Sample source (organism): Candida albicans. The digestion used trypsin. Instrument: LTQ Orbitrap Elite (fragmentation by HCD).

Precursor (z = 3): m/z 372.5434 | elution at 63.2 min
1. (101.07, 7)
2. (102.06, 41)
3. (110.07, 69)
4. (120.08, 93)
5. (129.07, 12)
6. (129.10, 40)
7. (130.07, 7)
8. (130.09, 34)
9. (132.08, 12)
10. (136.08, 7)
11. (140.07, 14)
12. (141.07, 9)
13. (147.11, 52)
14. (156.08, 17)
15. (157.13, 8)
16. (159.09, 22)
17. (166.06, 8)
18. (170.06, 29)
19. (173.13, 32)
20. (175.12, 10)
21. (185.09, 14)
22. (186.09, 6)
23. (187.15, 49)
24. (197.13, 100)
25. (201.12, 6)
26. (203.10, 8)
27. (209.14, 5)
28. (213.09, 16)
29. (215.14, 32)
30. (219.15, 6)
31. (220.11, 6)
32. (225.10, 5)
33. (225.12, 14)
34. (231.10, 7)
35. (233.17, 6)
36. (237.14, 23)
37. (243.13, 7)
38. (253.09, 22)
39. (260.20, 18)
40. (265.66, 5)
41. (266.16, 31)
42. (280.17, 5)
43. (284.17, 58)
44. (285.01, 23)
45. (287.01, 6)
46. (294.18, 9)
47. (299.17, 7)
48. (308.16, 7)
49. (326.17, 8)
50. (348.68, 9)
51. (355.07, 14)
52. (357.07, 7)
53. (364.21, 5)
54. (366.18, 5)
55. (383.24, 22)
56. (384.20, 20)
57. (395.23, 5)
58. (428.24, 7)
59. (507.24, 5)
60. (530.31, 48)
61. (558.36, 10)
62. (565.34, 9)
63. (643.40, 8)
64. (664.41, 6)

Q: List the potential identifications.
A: ELETIFVHK (very strong, 99%)

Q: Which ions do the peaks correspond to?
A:
102.06  a1
110.07  immonium H
120.08  immonium F
129.10  y1-H2O
130.09  y1-NH3
147.11  y1
203.10  internal-ET-CO
209.14  internal-VH-CO
213.09  internal-ET-H2O
215.14  a2
225.12  b2-H2O
231.10  internal-ET
237.14  internal-VH
243.13  b2
265.66  y4++
266.16  y2-H2O
284.17  y2
364.21  y6-NH3++
383.24  y3
384.20  internal-FVH
428.24  y7-H2O++
530.31  y4
643.40  y5

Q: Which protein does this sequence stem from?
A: very-long-chain enoyl-CoA reductase (TSC13, A0A1D8PCD8), residues 140 to 148.

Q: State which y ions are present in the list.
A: y1, y2, y3, y4 and y5.

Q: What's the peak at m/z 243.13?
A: The identity of the m/z 243.13 peak is b2: the first 2 residues (EL), charge 1+.